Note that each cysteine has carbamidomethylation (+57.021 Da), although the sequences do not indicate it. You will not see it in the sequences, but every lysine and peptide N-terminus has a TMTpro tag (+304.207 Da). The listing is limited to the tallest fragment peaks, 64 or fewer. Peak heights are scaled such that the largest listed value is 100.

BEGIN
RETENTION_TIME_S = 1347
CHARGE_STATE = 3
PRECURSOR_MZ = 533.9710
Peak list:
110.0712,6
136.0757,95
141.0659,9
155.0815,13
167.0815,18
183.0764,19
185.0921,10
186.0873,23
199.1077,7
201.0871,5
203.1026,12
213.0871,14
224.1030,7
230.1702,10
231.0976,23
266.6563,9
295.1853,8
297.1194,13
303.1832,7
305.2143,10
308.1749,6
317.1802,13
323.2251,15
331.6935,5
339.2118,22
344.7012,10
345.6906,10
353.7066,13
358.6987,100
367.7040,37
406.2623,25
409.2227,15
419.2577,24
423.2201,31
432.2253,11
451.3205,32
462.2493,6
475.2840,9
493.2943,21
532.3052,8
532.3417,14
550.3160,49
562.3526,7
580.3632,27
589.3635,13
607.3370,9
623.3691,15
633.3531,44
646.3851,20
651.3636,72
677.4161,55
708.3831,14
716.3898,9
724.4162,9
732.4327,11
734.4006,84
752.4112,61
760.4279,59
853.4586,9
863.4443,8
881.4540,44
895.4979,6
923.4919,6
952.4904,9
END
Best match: NLGGNYPEK (prob. 99%)
PTMs: only the fixed ones | Theoretical neutral mass: 1598.8914 Da | Precursor error: -0.1 ppm | Matched intensity: 29% | Cleavages seen: 8 of 8 | From protein: E3 ubiquitin-protein ligase RBBP6 (Rbbp6, P97868) | Order not fixed by the main ion series: none
Peak labels: y1+ = 451.32; y2+ = 580.36; y3+ = 677.42; y3++ = 339.21; b1+ = 419.26; b2+ = 532.34; b3+ = 589.36; b4+ = 646.39; b5+ = 760.43; b6+ = 923.49; y2-H2O+ = 562.35; a5+ = 732.43; a6+ = 895.50; Imm-Y = 136.08; tag ion = 305.21

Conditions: Organism of origin: Mus musculus. Digest: trypsin. MS2 fragmentation method: HCD.